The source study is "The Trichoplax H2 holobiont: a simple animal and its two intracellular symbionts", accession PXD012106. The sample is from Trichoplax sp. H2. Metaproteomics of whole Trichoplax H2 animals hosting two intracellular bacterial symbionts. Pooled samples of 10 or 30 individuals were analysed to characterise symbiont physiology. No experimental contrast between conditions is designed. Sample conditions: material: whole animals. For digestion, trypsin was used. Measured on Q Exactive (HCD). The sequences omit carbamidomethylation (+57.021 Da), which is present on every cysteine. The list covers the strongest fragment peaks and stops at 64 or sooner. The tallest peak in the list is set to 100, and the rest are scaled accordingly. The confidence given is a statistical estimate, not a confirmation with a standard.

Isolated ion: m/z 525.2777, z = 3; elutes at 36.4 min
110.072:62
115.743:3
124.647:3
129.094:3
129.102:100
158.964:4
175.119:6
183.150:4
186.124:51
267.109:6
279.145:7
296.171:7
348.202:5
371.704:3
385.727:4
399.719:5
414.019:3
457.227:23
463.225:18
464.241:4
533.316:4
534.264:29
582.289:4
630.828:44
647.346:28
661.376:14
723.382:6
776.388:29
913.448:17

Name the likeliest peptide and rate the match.
GAGKPIHHEIAGSGSR [near certain, 99%]

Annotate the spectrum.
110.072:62 imm H
115.743:3 ?
124.647:3 ?
129.094:3 ?
129.102:100 ?
158.964:4 ?
175.119:6 y1
183.150:4 ?
186.124:51 int(GK)
267.109:6 int(HE)
279.145:7 ?
296.171:7 b4-H2O
348.202:5 int(PIH)
371.704:3 ?
385.727:4 ?
399.719:5 b8(2+)
414.019:3 ?
457.227:23 y9(2+)
463.225:18 y5
464.241:4 b9(2+)
533.316:4 ?
534.264:29 y6
582.289:4 ?
630.828:44 y12(2+)
647.346:28 y7
661.376:14 b7
723.382:6 y14(2+)
776.388:29 y8
913.448:17 y9

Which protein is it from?
Mucin-like protein (TRIADDRAFT_51368, B3RIU2, Trichoplax adhaerens), residues 295 to 310.

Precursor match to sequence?
The theoretical m/z is 525.2780, which gives an error of -0.5 ppm.

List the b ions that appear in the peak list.
b7, b8 and b9.

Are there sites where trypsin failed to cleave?
No.